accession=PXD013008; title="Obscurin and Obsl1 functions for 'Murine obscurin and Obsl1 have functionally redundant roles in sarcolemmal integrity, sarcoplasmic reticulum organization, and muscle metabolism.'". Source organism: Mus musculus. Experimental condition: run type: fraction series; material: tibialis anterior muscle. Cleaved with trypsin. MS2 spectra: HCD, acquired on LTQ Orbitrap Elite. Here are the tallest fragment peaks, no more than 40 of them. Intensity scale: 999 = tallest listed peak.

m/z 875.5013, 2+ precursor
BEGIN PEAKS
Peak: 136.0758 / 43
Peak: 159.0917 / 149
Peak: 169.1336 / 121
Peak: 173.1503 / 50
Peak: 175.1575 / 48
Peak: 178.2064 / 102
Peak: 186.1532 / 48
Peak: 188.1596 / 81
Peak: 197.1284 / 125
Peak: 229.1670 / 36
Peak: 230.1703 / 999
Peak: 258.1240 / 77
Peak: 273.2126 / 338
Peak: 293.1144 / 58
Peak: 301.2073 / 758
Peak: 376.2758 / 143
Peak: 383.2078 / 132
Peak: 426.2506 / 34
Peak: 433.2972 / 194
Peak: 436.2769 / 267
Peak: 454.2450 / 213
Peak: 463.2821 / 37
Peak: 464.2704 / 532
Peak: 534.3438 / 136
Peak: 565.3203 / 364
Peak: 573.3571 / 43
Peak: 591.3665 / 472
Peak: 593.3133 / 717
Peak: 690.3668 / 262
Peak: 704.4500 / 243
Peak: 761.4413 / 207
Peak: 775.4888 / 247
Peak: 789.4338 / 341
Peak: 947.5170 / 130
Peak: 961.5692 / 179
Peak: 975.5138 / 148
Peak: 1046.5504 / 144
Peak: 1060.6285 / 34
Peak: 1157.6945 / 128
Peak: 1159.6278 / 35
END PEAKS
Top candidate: [+229.1629]-AYEPVWAIGTGK[+229.1629] (prob. 99%)
Mods: a TMT 6/10/11-plex tag on the N-terminus and a TMT 6/10/11-plex tag on K12 | Chemical formula: C77[13C]8H130N16[15N]2O21 | Mass error: +0.8 ppm | Explained intensity: 95% | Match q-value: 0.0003 | Source protein: Triosephosphate isomerase (Tpi1, P17751) | Protein positions: 164-175 | Protein's organism: Mus musculus | Observed mass: 1748.988 Da | Order not shown by the fragments: none
Fragment annotation: y1+ +K[+229.1629] (376.2758); y2+ +G (433.2972); y3+ +T (534.3438); y4+ +G (591.3665); y5+ +I (704.4500); y6+ +A (775.4888); y7+ +W (961.5692); y8+ +V (1060.6285); y9+ +P (1157.6945); b1+ +[+229.1629]-A (301.2073); b2+ +Y (464.2704); b3+ +E (593.3133); b4+ +P (690.3668); b5+ +V (789.4338); b6+ +W (975.5138); b7+ +A (1046.5504); b8+ +I (1159.6278); y4-H2O+ (573.3571); a1+ (273.2126); a2+ (436.2769); a3+ (565.3203); a5+ (761.4413); a6+ (947.5170); internal PV-CO (169.1336); internal PV (197.1284); internal WA (258.1240); internal YE (293.1144); internal PVW (383.2078); internal PVWA (454.2450); imm Y (136.0758); imm W (159.0917); intact tag (230.1703)